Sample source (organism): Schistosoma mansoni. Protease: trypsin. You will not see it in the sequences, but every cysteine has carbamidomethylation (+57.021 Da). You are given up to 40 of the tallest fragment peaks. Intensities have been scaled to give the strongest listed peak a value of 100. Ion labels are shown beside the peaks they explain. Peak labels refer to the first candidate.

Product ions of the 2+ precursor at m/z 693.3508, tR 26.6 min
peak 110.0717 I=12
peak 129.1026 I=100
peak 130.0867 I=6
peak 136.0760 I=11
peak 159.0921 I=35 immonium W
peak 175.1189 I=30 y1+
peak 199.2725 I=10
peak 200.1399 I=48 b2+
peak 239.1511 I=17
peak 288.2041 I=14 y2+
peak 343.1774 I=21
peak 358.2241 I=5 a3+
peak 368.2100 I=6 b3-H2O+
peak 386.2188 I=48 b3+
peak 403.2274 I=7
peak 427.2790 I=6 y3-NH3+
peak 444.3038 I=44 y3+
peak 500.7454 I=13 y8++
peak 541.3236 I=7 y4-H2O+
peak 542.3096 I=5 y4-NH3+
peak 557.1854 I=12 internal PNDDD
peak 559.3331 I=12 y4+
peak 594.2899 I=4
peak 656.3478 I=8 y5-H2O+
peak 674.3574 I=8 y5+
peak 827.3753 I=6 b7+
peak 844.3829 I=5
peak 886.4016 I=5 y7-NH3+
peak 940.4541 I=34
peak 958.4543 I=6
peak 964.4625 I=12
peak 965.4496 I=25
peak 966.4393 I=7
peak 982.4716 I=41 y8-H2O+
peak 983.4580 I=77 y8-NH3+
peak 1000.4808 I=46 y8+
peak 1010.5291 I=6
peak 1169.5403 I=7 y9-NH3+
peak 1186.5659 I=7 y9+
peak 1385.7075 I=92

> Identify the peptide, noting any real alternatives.
AKWPNDDDRIR 99%

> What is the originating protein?
Alpha-1,4 glucan phosphorylase (A0A3Q0KNL7), residues 410 to 420.

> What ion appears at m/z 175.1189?
Identity of m/z 175.1189: y1+ - the last residue (R), charge 1+.

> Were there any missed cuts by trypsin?
2, on the C-terminal side of K2 and R9.

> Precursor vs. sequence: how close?
Expected m/z 693.3497; deviation +1.6 ppm.